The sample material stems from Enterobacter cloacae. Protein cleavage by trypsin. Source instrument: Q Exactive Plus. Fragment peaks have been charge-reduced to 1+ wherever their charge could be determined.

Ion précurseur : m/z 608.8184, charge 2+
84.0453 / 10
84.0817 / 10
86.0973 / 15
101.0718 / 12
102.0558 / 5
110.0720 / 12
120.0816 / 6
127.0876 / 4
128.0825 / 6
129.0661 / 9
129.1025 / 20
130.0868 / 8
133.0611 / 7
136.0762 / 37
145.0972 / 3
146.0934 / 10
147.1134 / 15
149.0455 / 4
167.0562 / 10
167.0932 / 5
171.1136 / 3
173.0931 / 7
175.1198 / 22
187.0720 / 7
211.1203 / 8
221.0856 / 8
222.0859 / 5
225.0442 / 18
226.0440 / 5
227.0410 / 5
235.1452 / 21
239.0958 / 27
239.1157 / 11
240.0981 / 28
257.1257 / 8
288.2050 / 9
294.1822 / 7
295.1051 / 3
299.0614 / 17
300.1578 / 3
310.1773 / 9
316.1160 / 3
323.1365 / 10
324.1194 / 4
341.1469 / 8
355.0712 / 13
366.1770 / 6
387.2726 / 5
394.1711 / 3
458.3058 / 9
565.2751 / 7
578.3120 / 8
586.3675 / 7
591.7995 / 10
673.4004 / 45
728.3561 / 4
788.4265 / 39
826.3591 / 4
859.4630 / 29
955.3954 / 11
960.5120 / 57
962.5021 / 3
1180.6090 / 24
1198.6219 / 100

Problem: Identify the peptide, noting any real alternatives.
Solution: QQTADSQAVIR, 99%

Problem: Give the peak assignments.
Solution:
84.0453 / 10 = imm(Q-NH3)
84.0817 / 10 = unknown
86.0973 / 15 = imm(L/I)
101.0718 / 12 = a1+
102.0558 / 5 = unknown
110.0720 / 12 = unknown
120.0816 / 6 = unknown
127.0876 / 4 = unknown
128.0825 / 6 = unknown
129.0661 / 9 = unknown
129.1025 / 20 = unknown
130.0868 / 8 = unknown
133.0611 / 7 = unknown
136.0762 / 37 = unknown
145.0972 / 3 = unknown
146.0934 / 10 = unknown
147.1134 / 15 = unknown
149.0455 / 4 = unknown
167.0562 / 10 = unknown
167.0932 / 5 = unknown
171.1136 / 3 = unknown
173.0931 / 7 = unknown
175.1198 / 22 = y1+
187.0720 / 7 = unknown
211.1203 / 8 = unknown
221.0856 / 8 = unknown
222.0859 / 5 = unknown
225.0442 / 18 = unknown
226.0440 / 5 = unknown
227.0410 / 5 = unknown
235.1452 / 21 = unknown
239.0958 / 27 = unknown
239.1157 / 11 = b2-H2O+
240.0981 / 28 = b2-NH3+
257.1257 / 8 = b2+
288.2050 / 9 = y2+
294.1822 / 7 = unknown
295.1051 / 3 = unknown
299.0614 / 17 = unknown
300.1578 / 3 = unknown
310.1773 / 9 = unknown
316.1160 / 3 = unknown
323.1365 / 10 = unknown
324.1194 / 4 = unknown
341.1469 / 8 = b3-NH3+
355.0712 / 13 = unknown
366.1770 / 6 = unknown
387.2726 / 5 = y3+
394.1711 / 3 = unknown
458.3058 / 9 = y4+
565.2751 / 7 = unknown
578.3120 / 8 = unknown
586.3675 / 7 = y5+
591.7995 / 10 = unknown
673.4004 / 45 = y6+
728.3561 / 4 = unknown
788.4265 / 39 = y7+
826.3591 / 4 = unknown
859.4630 / 29 = y8+
955.3954 / 11 = unknown
960.5120 / 57 = y9+
962.5021 / 3 = unknown
1180.6090 / 24 = unknown
1198.6219 / 100 = unknown